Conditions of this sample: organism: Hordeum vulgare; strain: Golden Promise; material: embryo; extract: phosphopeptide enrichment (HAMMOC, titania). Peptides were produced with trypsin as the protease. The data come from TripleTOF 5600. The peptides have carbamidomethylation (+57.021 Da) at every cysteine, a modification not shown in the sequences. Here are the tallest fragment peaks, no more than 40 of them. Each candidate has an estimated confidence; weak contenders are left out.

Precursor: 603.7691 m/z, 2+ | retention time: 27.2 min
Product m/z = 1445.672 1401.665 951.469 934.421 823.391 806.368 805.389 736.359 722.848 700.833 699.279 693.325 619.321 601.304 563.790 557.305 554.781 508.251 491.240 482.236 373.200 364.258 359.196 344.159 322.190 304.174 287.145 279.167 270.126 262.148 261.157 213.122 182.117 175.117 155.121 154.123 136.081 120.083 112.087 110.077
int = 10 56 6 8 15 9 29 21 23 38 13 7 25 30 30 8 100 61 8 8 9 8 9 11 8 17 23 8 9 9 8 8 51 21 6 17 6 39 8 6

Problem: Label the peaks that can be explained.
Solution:
- y1 +R, 175.117
- y4 +FGE, 508.251
- y6 +LD, 736.359
- b2 +FR, 304.174
- b5 +S(ph)LD, 699.279
- y3-NH3, 344.159
- b2-NH3, 287.145
- b3-H3PO4, 373.200
- b5-H3PO4, 601.304
- b7-H3PO4, 805.389
- b8-H3PO4, 934.421
- parent-H3PO4(2+), 554.781
- Imm-R-NH3, 112.087
- Imm-F, 120.083

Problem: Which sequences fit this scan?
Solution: FRS(ph)LDFGER, 0.99

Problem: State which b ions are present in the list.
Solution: b2 and b5.

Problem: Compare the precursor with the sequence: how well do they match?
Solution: Calculated m/z: 603.7688; error: +0.5 ppm.

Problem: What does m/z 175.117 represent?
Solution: The ion y1 accounts for m/z 175.117: the last residue (R), charge 1+.